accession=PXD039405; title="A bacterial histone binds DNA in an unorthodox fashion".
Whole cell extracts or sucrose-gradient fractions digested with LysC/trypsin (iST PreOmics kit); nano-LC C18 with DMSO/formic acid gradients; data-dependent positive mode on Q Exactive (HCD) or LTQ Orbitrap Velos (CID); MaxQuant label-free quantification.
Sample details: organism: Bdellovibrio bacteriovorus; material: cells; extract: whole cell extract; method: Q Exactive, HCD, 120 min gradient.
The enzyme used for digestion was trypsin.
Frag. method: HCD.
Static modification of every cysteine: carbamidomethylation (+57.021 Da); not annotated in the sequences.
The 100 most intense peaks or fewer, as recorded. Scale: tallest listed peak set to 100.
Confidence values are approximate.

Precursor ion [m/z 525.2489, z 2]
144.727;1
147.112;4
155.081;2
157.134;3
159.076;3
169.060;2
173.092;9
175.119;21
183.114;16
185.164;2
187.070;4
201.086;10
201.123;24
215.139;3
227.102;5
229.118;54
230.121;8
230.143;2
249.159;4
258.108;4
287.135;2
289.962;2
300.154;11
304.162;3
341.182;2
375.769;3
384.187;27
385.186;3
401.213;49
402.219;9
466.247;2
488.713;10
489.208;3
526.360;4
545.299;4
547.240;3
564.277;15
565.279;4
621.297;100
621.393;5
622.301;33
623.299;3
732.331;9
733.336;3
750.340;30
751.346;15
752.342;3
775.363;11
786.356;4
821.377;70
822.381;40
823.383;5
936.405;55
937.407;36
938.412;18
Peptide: LDAEGYPER
ID confidence: 99%
Theoretical neutral mass: 1048.4825 Da; Mass error: +0.7 ppm; Backbone bonds with an ion: 8 of 8; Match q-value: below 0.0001; Order not fixed by the main ion series: none
Peak labels:
  159.076 internal-DA-CO
  173.092 internal-AE-CO
  175.119 y1
  187.070 internal-DA
  201.086 internal-AE
  201.123 a2
  227.102 internal-PE
  229.118 b2
  230.121 b2 iso1
  258.108 internal-AEG
  287.135 y2-NH3
  300.154 b3
  304.162 y2
  384.187 y3-NH3
  401.213 y3
  402.219 y3 iso1
  564.277 y4
  565.279 y4 iso1
  621.297 y5
  622.301 y5 iso1
  623.299 y5 iso2
  732.331 y6-H2O
  733.336 y6-H2O iso1
  750.340 y6
  751.346 y6 iso1
  821.377 y7
  822.381 y7 iso1
  823.383 y7 iso2
  936.405 y8
  937.407 y8 iso1
  938.412 y8 iso2